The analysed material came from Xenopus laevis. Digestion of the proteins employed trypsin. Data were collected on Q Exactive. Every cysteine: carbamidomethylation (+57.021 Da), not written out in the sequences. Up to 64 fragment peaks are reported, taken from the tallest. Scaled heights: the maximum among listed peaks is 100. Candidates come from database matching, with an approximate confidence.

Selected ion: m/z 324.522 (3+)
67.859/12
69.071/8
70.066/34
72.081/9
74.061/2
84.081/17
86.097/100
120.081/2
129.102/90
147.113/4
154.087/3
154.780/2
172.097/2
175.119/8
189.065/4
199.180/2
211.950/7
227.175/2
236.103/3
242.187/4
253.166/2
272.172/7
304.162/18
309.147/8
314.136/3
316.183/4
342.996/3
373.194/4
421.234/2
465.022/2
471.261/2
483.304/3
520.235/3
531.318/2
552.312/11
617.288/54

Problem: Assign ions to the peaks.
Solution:
m/z 175.119: y1 +R
m/z 304.162: y2 +E
m/z 520.235: y4 +TD
m/z 617.288: y5 +P
m/z 309.147: y5^2
m/z 373.194: y6^2 +K
m/z 227.175: b2 +IL
m/z 199.180: a2
m/z 242.187: internal LK
m/z 314.136: internal PTD
m/z 70.066: immonium P
m/z 74.061: immonium T
m/z 84.081: immonium K-NH3
m/z 86.097: immonium L/I

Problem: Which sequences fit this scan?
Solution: ILKPTDER (0.98)